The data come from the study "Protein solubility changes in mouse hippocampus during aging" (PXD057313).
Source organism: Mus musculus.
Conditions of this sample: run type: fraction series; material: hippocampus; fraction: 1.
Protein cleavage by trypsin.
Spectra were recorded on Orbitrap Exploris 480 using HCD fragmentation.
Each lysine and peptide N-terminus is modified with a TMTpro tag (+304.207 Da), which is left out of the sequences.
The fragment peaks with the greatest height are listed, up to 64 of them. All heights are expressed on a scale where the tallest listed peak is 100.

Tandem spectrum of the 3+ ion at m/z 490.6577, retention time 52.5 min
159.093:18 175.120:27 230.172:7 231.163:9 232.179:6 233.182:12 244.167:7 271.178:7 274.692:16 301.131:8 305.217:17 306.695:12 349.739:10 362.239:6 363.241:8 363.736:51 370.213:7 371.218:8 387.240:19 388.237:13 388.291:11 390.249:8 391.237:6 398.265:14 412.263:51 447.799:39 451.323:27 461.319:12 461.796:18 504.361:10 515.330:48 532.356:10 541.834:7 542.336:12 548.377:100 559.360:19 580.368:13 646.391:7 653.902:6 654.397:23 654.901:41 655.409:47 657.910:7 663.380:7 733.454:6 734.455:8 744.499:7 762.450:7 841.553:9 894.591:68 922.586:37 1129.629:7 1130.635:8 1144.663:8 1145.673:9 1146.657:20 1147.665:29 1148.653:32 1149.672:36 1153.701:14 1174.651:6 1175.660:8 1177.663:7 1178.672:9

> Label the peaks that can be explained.
y_1 +K at 451.323, y_2 +P at 548.377, y_2(2+) at 274.692, y_4 +PV at 744.499, y_5 +P at 841.553, b_1 +R at 461.319, b_1(2+) at 231.163, b_2 +A at 532.356, b_4(2+) +PP at 363.736, b_5(2+) +P at 412.263, b_6 +V at 922.586, b_6(2+) at 461.796, b_2-NH3 at 515.330, b_3-NH3(2+) at 306.695, a_2 at 504.361, a_6 at 894.591, internal PPPV at 391.237, intact tag at 305.217

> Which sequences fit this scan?
RAPPPVPK
Confidence in the match: 0.99

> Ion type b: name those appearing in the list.
b1, b2, b4, b5 and b6.

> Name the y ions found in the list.
y1, y2, y4 and y5.

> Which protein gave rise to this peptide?
Disks large-associated protein 1 (Dlgap1, Q9D415), residues 926 to 933.

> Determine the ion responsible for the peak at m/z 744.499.
Assignment for m/z 744.499: y_4, i.e. the last 4 residues (PVPK), charge 1+.